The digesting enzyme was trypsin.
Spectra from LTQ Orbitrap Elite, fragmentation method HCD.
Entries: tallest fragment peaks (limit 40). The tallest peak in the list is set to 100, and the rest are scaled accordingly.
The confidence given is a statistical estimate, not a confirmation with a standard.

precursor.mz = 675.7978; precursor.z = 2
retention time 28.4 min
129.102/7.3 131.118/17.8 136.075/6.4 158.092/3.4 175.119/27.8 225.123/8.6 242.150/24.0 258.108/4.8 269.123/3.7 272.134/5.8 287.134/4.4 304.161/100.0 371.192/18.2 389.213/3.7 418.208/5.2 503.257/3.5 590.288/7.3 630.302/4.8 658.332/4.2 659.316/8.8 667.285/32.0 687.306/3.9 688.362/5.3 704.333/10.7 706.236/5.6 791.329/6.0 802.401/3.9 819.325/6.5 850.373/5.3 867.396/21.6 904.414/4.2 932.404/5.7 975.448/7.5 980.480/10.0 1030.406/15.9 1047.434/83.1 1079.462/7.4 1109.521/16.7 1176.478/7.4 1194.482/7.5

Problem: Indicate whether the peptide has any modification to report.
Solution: Yes (carbamidomethylation on C4 and carbamidomethylation on C5).

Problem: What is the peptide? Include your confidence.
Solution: RDNC(cam)C(cam)ILDER
Estimated probability: 99%

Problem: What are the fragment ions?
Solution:
| m/z | ion |
|---|---|
| 175.119 | y1 |
| 304.161 | y2 |
| 1079.462 | y8 |
| 1194.482 | y9 |
| 272.134 | b2 |
| 706.236 | b5 |
| 819.325 | b6 |
| 932.404 | b7 |
| 1047.434 | b8 |
| 1176.478 | b9 |
| 158.092 | y1-NH3 |
| 287.134 | y2-NH3 |
| 1030.406 | b8-NH3 |
| 791.329 | a6 |
| 904.414 | a7 |
| 667.285 | prec-NH3++ |

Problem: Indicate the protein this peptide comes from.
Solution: Fibrinogen gamma chain (FGG, P02679), residues 31 to 40.

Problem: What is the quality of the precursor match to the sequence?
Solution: The m/z should be 675.7981 in theory, so the error is -0.4 ppm.

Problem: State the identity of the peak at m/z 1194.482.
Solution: The identity of the m/z 1194.482 peak is y9: the last 9 residues (DNCCILDER), charge 1+.